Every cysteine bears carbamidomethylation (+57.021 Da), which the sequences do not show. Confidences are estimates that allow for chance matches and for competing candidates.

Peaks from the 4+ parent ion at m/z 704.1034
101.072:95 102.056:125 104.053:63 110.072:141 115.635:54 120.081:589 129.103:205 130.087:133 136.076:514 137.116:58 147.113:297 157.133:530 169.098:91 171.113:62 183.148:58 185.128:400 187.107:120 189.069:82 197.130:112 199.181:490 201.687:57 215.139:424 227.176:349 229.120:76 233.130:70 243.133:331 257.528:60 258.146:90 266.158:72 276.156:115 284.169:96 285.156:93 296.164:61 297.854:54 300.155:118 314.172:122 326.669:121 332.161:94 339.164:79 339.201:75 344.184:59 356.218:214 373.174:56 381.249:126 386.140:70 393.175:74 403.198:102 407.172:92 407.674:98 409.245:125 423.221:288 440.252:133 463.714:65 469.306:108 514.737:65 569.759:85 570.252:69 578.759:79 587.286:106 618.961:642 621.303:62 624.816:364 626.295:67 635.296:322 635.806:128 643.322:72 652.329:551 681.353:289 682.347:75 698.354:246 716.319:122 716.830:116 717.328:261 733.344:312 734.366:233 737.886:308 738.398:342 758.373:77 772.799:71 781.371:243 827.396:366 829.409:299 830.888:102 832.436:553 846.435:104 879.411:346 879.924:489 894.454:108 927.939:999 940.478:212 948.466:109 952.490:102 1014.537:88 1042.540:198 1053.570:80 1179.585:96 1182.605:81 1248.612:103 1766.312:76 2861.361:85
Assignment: ALDVYNGLLPPYASCHLTELYFEK
Estimated confidence: 0.99
Monoisotopic mass: 2812.3782 Da
Mass error: +2.2 ppm
From protein: Prostatic acid phosphatase (ACP3, P15309)
Protein's organism: Homo sapiens
Precursor neutral mass: 2812.384 Da
Residues the ladder does not order: A1-L2, V4-G7, Y12-C15, L17-Y21
Fragment matches: 102.056 is immonium E | 110.072 is immonium H | 120.081 is immonium F | 129.103 is y1-H2O | 130.087 is y1-NH3 | 136.076 is immonium Y | 147.113 is y1 | 157.133 is a2 | 185.128 is b2 | 258.146 is y2-H2O | 276.156 is y2 | 285.156 is internal NGL | 300.155 is b3 | 332.161 is internal PYA | 381.249 is internal GLLP | 423.221 is y3 | 618.961 is y15(3+) | 681.353 is y5-H2O | 682.347 is y5-NH3 | 716.319 is b7-NH3 | 733.344 is b7 | 829.409 is b8-NH3 | 830.888 is y13(2+) | 846.435 is b8 | 879.411 is y14(2+) | 927.939 is y15(2+) | 1042.540 is y8 | 1179.585 is y9 | 1248.612 is y21-H2O(2+)

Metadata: The sample comes from Homo sapiens. Sample conditions: material: prostate tissue, FFPE radical prostatectomy; extract: whole cell protein extract, FASP digest; method: super-SILAC spike-in, SAX fractionation, Q Exactive. The peptide ions were fragmented by HCD.